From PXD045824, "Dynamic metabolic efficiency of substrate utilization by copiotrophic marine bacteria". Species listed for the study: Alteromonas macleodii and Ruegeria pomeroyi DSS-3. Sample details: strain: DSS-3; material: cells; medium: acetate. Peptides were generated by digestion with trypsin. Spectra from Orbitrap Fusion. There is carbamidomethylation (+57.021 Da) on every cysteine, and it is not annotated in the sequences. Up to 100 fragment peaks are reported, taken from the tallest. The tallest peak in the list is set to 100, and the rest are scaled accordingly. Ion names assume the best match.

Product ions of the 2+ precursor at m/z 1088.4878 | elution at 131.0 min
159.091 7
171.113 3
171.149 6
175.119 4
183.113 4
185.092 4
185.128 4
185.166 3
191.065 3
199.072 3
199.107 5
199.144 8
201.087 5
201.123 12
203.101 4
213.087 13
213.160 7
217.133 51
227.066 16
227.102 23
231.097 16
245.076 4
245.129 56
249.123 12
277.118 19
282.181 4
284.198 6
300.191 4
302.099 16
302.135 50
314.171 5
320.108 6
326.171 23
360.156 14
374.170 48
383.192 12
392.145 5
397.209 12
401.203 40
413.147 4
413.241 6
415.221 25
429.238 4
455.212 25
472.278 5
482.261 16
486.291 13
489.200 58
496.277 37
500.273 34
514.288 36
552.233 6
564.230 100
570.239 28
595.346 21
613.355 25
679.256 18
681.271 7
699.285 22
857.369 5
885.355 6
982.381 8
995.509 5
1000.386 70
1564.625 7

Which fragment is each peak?
imm. W at 159.091 | a2 at 171.149 | y2 at 191.065 | b2 at 199.144 | b3-H2O at 282.181 | b3 at 300.191 | y3-H2O at 302.099 | TEA internal at 302.135 | EAL internal at 314.171 | y3 at 320.108 | PEV internal at 326.171 | DPF internal at 360.156 | PFE internal at 374.170 | FED internal at 392.145 | VTEA internal at 401.203 | TEAL internal at 415.221 | b4 at 429.238 | PEVE internal at 455.212 | a5 at 472.278 | b5-H2O at 482.261 | DPFE internal at 489.200 | b5 at 500.273 | y5 at 564.230 | PEVED internal at 570.239 | b6-H2O at 595.346 | b6 at 613.355 | y6 at 679.256 | PEVEDE internal at 699.285

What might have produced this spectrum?
VVTEALPEVEDEWDPFEDG
Confidence in the match: 99%

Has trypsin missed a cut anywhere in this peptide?
None present.

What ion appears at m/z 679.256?
m/z 679.256: y6, the last 6 residues (DPFEDG), charge 1+.